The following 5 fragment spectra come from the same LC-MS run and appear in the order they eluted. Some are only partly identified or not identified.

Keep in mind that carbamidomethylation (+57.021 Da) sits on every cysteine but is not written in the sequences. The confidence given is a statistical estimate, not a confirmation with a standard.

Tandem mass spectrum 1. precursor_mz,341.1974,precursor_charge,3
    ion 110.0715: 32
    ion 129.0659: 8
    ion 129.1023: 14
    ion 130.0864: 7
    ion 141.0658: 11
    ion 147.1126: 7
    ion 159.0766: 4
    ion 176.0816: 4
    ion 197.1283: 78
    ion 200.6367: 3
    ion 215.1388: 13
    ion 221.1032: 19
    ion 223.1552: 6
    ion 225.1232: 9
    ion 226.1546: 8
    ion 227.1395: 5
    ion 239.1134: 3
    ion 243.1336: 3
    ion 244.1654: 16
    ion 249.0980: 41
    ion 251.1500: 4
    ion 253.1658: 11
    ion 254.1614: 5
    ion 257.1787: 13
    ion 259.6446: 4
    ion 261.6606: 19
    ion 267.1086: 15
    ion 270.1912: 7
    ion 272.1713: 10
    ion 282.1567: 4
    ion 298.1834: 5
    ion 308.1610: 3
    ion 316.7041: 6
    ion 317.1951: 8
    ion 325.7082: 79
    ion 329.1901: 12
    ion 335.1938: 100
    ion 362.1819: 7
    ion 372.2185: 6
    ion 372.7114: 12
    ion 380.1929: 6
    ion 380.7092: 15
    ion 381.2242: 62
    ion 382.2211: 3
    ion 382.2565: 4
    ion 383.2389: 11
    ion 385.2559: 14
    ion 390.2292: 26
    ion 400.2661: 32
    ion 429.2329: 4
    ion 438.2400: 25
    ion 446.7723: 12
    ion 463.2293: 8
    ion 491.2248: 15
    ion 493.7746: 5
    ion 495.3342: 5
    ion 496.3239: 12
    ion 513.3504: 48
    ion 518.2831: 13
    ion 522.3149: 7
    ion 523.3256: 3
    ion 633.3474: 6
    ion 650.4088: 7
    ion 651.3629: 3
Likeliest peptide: ELEHIRPK 99%
Annotated peaks: {"prec-H2O+++": 335.1938, "y5++": 325.7082, "y6-H2O++": 381.2242, "y4": 513.3504, "EH-H2O internal": 249.0980, "y3": 400.2661, "H immonium": 110.0715, "y6++": 390.2292, "b7++": 438.2400, "y2": 244.1654, "b4-H2O": 491.2248, "b6-H2O++": 380.7092, "EH internal": 267.1086, "y1-H2O": 129.1023, "y4++": 257.1787, "a2": 215.1388, "y4-NH3": 496.3239, "y7++": 446.7723, "y3-NH3": 383.2389, "b2-H2O": 225.1232, "y5-NH3++": 317.1951, "y2-H2O": 226.1546, "y5": 650.4088, "IR internal": 270.1912, "y1": 147.1126, "LEH-H2O internal": 362.1819, "y1-NH3": 130.0864, "LEH internal": 380.1929, "HI-CO internal": 223.1552, "y7+++": 298.1834, "RP internal": 254.1614, "y2-NH3": 227.1395, "y3-H2O": 382.2565, "b7-H2O++": 429.2329, "HI internal": 251.1500, "b2": 243.1336, "EH-CO internal": 239.1134, "y3++": 200.6367}

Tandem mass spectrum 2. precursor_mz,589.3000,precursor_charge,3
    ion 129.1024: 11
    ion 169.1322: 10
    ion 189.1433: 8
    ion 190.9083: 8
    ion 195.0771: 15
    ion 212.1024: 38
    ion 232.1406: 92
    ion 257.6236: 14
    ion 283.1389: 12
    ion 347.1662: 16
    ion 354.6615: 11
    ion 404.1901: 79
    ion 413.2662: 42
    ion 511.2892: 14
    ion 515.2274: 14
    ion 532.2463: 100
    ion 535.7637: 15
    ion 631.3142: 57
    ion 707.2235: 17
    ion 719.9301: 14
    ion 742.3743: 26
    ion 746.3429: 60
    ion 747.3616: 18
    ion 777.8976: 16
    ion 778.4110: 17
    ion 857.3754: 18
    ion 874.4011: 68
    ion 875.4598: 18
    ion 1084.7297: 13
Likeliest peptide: NPASKPTPVQDVQGDGR 99%
Annotated peaks: {"y5": 532.2463, "y2": 232.1406, "y4": 404.1901, "y8": 874.4011, "y7": 746.3429, "y6": 631.3142, "b2": 212.1024, "y14++": 742.3743, "y8-NH3": 857.3754, "b9-NH3": 875.4598, "y15++": 777.8976, "y3": 347.1662, "y10++": 535.7637, "b2-NH3": 195.0771, "y5-H2O++": 257.6236, "b3": 283.1389}

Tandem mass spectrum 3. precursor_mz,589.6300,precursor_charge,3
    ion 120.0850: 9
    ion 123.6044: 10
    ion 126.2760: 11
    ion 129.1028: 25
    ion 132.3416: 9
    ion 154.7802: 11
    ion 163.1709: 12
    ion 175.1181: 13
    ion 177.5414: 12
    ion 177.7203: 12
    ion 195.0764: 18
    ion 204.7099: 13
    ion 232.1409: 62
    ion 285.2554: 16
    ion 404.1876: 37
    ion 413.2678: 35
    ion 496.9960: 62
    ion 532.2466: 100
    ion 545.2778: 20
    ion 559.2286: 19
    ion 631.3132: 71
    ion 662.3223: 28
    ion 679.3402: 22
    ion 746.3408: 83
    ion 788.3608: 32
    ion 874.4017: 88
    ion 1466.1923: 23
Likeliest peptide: NPASKPTPVQDVQGDGR with an M+1 precursor 70%; N(deam)PASKPTPVQDVQGDGR 15%
The 1 Da shift has two readings: isotope or deamidation.
Annotated peaks for the leading candidate: {"y5": 532.2466, "y8": 874.4017, "y7": 746.3408, "y6": 631.3132, "y2": 232.1409, "y4": 404.1876, "b7-NH3": 679.3402, "b2-NH3": 195.0764, "y1": 175.1181}

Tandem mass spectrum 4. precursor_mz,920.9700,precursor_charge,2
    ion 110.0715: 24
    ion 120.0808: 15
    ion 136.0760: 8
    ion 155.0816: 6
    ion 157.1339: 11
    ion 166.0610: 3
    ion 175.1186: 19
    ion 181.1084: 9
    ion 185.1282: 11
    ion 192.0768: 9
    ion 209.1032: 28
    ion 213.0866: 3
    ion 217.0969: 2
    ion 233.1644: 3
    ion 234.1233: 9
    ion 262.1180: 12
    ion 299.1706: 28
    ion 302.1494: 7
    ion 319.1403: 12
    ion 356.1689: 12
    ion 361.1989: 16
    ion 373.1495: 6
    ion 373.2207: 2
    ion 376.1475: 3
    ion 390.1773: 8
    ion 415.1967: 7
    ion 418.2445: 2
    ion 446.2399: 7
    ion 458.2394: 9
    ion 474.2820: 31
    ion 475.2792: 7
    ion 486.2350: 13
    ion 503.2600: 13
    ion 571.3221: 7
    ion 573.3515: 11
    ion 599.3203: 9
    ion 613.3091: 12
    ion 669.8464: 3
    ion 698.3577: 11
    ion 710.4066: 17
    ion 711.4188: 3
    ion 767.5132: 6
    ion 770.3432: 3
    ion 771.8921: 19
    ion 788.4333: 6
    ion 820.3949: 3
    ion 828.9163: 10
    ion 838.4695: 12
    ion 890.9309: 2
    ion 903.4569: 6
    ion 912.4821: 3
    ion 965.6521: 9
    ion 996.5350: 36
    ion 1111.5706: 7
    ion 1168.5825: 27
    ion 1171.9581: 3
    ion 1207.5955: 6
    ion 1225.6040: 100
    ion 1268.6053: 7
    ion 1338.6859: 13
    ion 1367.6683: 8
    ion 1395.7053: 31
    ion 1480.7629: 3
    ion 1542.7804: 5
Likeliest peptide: ALNFGIGGDGTQHVLWR 90%
Annotated peaks: {"y11": 1225.6040, "y8": 996.5350, "y13": 1395.7053, "y3": 474.2820, "b3": 299.1706, "y10": 1168.5825, "H immonium": 110.0715, "y1": 175.1186, "y14++": 771.8921, "y5": 710.4066, "y2": 361.1989, "F immonium": 120.0808, "b5": 503.2600, "y12": 1338.6859, "b5-NH3": 486.2350, "y11++": 613.3091, "y6": 838.4695, "NFG internal": 319.1403, "NF internal": 262.1180, "b2": 185.1282, "y13++": 698.3577, "y4": 573.3515, "a2": 157.1339, "y15++": 828.9163, "b6-NH3": 599.3203, "NF-CO internal": 234.1233, "b14": 1367.6683, "b13": 1268.6053, "y9": 1111.5706, "b4": 446.2399, "y11-H2O": 1207.5955, "y14": 1542.7804, "y12++": 669.8464, "b15": 1480.7629, "y15-NH3++": 820.3949, "a4": 418.2445}

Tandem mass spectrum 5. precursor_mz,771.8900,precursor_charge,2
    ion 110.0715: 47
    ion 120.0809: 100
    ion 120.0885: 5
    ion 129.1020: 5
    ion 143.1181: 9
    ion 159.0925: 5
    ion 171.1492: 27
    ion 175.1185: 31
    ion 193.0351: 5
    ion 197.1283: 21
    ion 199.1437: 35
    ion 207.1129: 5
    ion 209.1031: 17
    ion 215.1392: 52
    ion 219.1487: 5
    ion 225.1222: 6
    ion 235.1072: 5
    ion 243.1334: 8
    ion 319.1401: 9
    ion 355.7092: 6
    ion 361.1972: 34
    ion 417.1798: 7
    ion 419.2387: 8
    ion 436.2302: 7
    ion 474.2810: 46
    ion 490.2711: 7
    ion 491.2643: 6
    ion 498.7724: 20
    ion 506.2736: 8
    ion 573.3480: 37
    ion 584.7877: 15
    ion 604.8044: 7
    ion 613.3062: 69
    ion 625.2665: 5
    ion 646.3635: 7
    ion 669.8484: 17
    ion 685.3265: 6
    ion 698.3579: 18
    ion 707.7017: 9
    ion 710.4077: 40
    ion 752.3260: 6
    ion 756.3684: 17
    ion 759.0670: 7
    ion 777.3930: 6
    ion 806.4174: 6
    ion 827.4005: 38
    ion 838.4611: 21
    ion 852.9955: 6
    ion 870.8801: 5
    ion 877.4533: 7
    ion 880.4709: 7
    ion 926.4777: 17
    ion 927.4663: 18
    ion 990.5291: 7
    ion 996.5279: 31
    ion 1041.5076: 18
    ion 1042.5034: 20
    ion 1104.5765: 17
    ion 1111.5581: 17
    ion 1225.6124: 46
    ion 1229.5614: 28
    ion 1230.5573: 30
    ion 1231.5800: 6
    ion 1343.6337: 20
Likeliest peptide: FGIGGDGTQHVLWR 99%
Annotated peaks: {"F immonium": 120.0809, "y11++": 613.3062, "H immonium": 110.0715, "y3": 474.2810, "y11": 1225.6124, "y5": 710.4077, "y4": 573.3480, "y2": 361.1972, "y8": 996.5279, "y1": 175.1185, "y6": 838.4611, "y8++": 498.7724, "y13++": 698.3579, "y9": 1111.5581, "y12++": 669.8484, "y10++": 584.7877, "W immonium": 159.0925}

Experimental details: The sample material stems from Homo sapiens. Fragmentation by HCD.